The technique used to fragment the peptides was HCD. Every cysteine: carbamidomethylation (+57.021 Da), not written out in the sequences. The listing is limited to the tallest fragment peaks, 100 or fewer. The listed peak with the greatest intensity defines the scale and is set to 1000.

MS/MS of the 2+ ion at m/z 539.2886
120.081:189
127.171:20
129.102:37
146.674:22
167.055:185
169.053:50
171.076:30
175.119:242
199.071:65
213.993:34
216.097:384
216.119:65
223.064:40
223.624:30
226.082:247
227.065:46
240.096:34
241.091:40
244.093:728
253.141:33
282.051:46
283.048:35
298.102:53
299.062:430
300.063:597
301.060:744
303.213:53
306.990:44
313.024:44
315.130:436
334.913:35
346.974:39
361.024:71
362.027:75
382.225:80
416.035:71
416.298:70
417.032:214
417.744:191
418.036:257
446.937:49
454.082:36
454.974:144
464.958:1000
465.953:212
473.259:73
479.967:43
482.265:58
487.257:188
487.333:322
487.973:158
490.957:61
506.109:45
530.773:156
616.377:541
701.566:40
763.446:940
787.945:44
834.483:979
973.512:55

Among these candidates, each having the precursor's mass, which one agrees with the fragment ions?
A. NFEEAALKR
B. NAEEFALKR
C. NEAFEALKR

C; NEAFEALKR. Per candidate, the matched b and y ions number 5 for A, 8 for B and 12 for C.

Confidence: almost certain, 99%
Peak identities:
y7 834.483
y6 763.446
b2 244.093
y5 616.377
b3 315.130
a2 216.097
y4 487.333
b2-H2O 226.082
y1 175.119
y7^2+ 417.744
imm F 120.081
parent-NH3^2+ 530.773
y6^2+ 382.225
y8-H2O^2+ 473.259
y3 416.298
y8^2+ 482.265
b3-NH3 298.102
y2 303.213
b2-NH3 227.065